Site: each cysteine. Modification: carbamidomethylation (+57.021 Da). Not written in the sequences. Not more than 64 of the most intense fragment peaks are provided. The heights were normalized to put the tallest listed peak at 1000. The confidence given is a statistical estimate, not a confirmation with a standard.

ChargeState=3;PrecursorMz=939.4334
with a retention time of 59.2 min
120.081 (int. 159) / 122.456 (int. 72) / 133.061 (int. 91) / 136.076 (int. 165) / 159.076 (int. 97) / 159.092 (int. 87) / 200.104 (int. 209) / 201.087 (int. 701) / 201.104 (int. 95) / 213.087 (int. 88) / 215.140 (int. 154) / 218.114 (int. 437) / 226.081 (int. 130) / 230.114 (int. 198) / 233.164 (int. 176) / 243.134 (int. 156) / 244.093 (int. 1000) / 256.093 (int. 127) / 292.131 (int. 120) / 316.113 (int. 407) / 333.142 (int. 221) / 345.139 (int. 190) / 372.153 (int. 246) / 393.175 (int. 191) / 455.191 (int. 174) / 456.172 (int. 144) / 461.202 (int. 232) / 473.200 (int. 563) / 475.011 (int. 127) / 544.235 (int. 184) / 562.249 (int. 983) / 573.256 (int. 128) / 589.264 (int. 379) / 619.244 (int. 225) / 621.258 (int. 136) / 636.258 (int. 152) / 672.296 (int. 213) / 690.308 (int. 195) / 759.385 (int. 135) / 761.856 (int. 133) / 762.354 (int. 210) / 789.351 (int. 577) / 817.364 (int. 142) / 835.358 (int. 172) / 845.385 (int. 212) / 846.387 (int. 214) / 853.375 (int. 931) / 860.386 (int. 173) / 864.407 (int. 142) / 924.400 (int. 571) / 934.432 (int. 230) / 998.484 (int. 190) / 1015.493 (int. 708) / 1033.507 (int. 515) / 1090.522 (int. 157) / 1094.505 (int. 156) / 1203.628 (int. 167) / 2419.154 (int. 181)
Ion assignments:
ion	m/z
y(2) +QA	218.11
y(3) +D	333.14
y(5) +GA	461.20
y(6) +T	562.25
y(7) +Q	690.31
y(8) +Y	853.38
y(9) +A	924.40
b(2) +LE	243.13
b(6)	762.35
b(8) +TA	934.43
b(9) +V	1033.51
b(10) +G	1090.52
b(11) +L	1203.63
y(2)-H2O	200.10
y(2)-NH3	201.09
y(3)-NH3	316.11
y(6)-H2O	544.24
y(7)-H2O	672.30
y(8)-H2O	835.36
b(7)-H2O	845.39
b(9)-H2O	1015.49
a(2)	215.14
internal TG	159.08
internal QT	230.11
internal DQ	244.09
internal YQ	292.13
internal GADQ	372.15
internal YQT	393.18
immonium Y	136.08
immonium W	159.09
b(7)-H2O isotope	846.39
Likeliest peptide: LETTWMTAVGLSEMAAEAAYQTGADQA 0.99
PTMs: none | Precursor error: +3.7 ppm | Share of listed intensity explained: 67% | From protein: Diablo IAP-binding mitochondrial protein (DIABLO, Q9NR28) | Protein positions: 153-179 | Species: Homo sapiens

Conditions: Derived from Homo sapiens. Ions fragmented via HCD.